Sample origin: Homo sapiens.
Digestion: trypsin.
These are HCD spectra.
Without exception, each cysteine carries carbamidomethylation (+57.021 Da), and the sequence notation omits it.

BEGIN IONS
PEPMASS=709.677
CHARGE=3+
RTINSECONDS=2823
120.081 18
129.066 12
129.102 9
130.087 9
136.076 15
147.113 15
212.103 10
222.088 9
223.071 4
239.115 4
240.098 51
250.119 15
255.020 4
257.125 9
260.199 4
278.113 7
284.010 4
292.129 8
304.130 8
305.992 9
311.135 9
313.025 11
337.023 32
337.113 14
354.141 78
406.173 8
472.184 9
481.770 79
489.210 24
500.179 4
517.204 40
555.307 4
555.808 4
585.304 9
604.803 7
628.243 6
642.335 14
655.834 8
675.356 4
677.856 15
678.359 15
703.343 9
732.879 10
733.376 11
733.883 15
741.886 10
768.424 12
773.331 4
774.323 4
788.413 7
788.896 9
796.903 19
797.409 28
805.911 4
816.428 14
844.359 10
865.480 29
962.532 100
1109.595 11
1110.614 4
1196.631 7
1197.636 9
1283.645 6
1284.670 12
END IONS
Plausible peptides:
1) [Gln->pyro-Glu]-QQNYQQASSFPPHEELLK (0.99)
Modifications: cyclisation to pyroglutamate on the N-terminus | Theoretical neutral mass: 2126.0069 Da | Order taken from the database: Q1-Q2, H13-L16
Labelled peaks:
m/z 962.532: y_8
m/z 481.770: y_8^2
m/z 354.141: b_3
m/z 240.098: b_2
m/z 517.204: b_4
m/z 865.480: y_7
m/z 797.409: y_14-17^2
m/z 489.210: a_4
m/z 796.903: y_14-18^2
m/z 120.081: F immonium
m/z 733.883: y_13-17^2 iso1
m/z 136.076: Y immonium
m/z 678.359: y_12^2 iso1
m/z 250.119: int(NY-28)
m/z 147.113: y_1
m/z 677.856: y_12^2
m/z 642.335: y_11^2
m/z 337.113: b_3-17
m/z 768.424: y_6
m/z 1109.595: y_9
m/z 733.376: y_13-17^2
m/z 212.103: a_2
m/z 741.886: y_13^2
m/z 844.359: b_7
m/z 732.879: y_13-18^2
m/z 257.125: int(QQ)
m/z 129.102: y_1-18
m/z 1197.636: y_10 iso1
m/z 222.088: b_2-18
m/z 703.343: int(PPHEEL)
m/z 130.087: y_1-17
m/z 406.173: int(QNY)
m/z 292.129: int(YQ)
m/z 1196.631: y_10
m/z 278.113: int(NY)
m/z 628.243: b_5-17
m/z 773.331: b_6
m/z 260.199: y_2
m/z 555.808: y_9^2 iso1
m/z 805.911: y_14^2
m/z 555.307: y_9^2
m/z 223.071: b_2-17
m/z 500.179: b_4-17